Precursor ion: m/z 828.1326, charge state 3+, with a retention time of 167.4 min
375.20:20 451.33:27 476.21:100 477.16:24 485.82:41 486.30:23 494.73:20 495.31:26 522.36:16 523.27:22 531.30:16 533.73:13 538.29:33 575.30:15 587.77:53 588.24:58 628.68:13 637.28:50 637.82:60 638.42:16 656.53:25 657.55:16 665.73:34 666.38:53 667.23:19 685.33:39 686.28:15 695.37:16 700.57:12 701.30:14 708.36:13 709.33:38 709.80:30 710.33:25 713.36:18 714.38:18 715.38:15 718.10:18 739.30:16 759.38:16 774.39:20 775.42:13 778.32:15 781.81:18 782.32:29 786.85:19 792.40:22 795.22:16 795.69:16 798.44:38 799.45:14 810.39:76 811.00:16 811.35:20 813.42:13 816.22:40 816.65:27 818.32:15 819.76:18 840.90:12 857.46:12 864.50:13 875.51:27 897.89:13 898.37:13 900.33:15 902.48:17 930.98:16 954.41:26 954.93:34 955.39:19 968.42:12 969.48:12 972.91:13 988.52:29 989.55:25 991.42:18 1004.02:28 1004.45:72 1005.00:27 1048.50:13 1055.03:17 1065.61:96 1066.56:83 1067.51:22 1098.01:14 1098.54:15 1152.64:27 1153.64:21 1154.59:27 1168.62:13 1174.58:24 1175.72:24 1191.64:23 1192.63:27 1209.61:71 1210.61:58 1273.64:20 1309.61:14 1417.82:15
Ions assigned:
ion	m/z
y3	375.20
y4	538.29
y5	685.33
y6	798.44
y9	1065.61
y10	1152.64
y11	1209.61
b2	531.30
b4	774.39
b5	875.51
b6	988.52
b8	1174.58
b9	1273.64
b10²⁺	666.38
b11	1417.82
b11²⁺	709.33
b18²⁺	1098.01
b19²⁺	1154.59
b5-H2O	857.46
y5 13C	686.28
y6 13C	799.45
y10 13C	1153.64
y11 13C	1210.61
Proposed peptide: (+304.21)-LLNETLGEVGSPGLLFYSLR (0.99)
Mass error: -1.8 ppm | Share of listed intensity explained: 28% | Bond coverage: 14 of 19 | Protein: Importin-4 (IPO4, Q8TEX9) | Residues: 163-182 | Protein's organism: Homo sapiens | Neutral mass: 2481.376 Da

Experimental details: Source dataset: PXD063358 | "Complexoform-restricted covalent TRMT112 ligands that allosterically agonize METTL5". Species sampled: Homo sapiens. Conditions of this sample: strain: Ramos; material: cells; extract: streptavidin enrichment of probe-labelled proteins (protein-directed ABPP); method: TMT multiplex, MS3, Orbitrap; multiplexed conditions: DMSO or competitors FWG-1A, FWG-1B, FWG-2A, FWG-2B (50 µM, 3 h) followed by alkyne probes FWG-3A, FWG-3B, FWG-4A, FWG-4B (10 µM, 1 h); fraction: 10. The enzyme used for digestion was trypsin. Fragmentation type: CID. MS2 resolution: low (0.5 m/z tolerance).